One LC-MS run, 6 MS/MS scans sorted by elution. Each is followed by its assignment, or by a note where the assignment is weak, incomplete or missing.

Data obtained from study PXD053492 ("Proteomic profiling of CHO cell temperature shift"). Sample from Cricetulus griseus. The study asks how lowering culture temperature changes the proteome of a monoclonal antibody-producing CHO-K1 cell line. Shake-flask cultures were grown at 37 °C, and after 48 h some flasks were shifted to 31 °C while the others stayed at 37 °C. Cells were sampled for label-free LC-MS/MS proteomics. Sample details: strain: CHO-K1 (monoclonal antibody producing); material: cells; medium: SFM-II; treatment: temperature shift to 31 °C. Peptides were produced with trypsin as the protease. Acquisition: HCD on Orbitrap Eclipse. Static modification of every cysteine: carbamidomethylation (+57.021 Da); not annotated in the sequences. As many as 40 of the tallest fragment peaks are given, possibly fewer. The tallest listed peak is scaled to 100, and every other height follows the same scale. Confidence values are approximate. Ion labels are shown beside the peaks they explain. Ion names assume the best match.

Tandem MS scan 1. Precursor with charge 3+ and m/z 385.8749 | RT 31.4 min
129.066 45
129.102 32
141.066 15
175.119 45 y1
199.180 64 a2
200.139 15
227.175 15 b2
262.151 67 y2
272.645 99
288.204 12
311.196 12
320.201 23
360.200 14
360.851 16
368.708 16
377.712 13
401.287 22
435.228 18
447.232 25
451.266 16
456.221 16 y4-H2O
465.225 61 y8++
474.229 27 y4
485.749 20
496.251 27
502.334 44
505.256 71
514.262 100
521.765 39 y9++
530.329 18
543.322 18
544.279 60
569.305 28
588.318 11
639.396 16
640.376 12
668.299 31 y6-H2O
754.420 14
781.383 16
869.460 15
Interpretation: LLSRPDPDSR [0.90]
Formula: C48H82N16O17; Theoretical neutral mass: 1154.6044 Da; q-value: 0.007
Probably co-isolated: GAGTDDHTLIR/3 at m/z 385.86, with 129.066 = b2, 288.204 = y2, 401.287 = y3, 502.334 = y4, 639.396 = y5, 754.420 = y6

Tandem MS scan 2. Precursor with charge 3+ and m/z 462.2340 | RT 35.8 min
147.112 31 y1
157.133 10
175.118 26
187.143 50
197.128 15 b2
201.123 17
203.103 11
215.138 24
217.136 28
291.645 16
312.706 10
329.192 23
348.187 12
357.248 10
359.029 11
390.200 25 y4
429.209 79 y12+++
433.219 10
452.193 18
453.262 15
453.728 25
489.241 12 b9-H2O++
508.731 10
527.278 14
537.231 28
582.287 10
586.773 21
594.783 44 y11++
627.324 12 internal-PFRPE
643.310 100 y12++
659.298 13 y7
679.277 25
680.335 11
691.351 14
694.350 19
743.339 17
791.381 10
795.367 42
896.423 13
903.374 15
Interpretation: VPFRPEPGDGGEK [0.70]

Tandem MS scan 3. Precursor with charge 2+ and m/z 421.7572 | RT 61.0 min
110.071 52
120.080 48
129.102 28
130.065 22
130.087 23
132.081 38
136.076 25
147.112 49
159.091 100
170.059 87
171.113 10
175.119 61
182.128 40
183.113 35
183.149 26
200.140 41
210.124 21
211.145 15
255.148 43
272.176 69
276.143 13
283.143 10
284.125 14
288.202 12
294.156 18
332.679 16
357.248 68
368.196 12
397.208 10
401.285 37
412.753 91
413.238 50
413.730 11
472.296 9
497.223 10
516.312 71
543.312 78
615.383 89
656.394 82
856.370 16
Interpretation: not identified

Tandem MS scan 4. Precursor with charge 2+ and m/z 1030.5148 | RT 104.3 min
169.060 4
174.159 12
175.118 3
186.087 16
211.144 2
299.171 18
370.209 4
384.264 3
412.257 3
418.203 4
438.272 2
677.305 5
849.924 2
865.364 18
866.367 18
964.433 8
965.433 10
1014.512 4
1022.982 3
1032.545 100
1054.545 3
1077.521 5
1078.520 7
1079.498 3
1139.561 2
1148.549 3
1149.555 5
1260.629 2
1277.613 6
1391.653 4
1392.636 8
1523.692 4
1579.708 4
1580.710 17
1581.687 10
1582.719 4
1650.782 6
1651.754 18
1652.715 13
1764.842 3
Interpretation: unidentified

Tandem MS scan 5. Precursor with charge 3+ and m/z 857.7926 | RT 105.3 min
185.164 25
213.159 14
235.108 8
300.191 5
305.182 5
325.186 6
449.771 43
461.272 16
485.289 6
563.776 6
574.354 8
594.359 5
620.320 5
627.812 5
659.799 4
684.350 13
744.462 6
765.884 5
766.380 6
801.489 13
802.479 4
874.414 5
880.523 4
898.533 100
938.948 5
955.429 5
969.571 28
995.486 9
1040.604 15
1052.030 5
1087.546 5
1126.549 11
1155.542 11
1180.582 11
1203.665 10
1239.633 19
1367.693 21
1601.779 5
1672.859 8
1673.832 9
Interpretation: unknown

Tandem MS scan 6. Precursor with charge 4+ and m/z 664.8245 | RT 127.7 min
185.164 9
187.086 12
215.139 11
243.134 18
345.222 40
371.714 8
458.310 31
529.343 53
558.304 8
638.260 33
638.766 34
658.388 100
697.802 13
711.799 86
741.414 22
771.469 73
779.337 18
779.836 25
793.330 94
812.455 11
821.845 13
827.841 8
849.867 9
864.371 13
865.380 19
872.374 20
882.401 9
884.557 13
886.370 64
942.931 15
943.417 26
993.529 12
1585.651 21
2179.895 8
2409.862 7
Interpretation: no peptide assigned